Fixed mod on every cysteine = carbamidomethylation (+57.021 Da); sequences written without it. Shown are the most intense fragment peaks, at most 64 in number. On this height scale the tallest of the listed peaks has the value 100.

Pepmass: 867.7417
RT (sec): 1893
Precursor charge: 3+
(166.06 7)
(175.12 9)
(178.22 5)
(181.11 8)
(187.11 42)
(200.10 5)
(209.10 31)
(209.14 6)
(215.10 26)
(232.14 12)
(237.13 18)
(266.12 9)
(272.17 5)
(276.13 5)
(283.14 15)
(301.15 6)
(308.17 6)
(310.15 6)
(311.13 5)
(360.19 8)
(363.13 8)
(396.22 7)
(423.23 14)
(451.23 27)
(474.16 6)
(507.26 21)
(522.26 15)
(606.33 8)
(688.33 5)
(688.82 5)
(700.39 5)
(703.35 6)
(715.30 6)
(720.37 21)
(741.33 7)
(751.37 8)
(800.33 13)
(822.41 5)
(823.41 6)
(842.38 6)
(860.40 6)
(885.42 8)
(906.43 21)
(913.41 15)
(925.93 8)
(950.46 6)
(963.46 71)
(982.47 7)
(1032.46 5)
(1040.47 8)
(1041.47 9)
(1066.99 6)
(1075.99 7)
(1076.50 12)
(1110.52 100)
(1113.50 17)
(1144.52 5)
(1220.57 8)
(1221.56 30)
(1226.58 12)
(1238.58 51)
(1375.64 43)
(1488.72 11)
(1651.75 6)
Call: DVVHATQAQM(diox)LHQFGGENVFQGR, probability 90%
Calculated monoisotopic mass: 2600.2190 Da | Mass error: -6.0 ppm | Intensity explained: 86% | Bond coverage: 19 of 22 | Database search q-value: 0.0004 | Order not fixed by the main ion series: D1-V2, T6-Q7, G16-E17
Ions assigned: y1 = 175.12 | y2 = 232.14 | y3 = 360.19 | y4 = 507.26 | y5 = 606.33 | y6 = 720.37 | y8 = 906.43 | y9 = 963.46 | y10 = 1110.52 | y11 = 1238.58 | y12 = 1375.64 | y12^2 = 688.33 | y13 = 1488.72 | y14 = 1651.75 | y16^2 = 925.93 | y18^2 = 1040.47 | y19^2 = 1075.99 | y20^2 = 1144.52 | b2 = 215.10 | b4 = 451.23 | b5 = 522.26 | b7 = 751.37 | b8 = 822.41 | b9 = 950.46 | b10 = 1113.50 | b11 = 1226.58 | y6-NH3 = 703.35 | y11-H2O = 1220.57 | y11-NH3 = 1221.56 | y19-H2O^2 = 1066.99 | a2 = 187.11 | a4 = 423.23 | int(HA-CO) = 181.11 | int(QA) = 200.10 | int(HA) = 209.10 | int(VH-CO) = 209.14 | int(VH) = 237.13 | int(HQ) = 266.12 | int(QF) = 276.13 | int(ATQ-H2O) = 283.14 | int(ATQ) = 301.15 | int(VHA) = 308.17 | int(HAT) = 310.15 | int(AQM(diox)) = 363.13 | y12^2+i = 688.82 | y19^2+i = 1076.50

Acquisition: The sample under study is from Flavobacterium johnsoniae UW101. Sample conditions: strain: UW101; material: soluble fraction; extract: SDS-PAGE gel bands, trypsin digest. The protein sample was treated with trypsin for digestion. For these measurements the instrument was Orbitrap Fusion Lumos.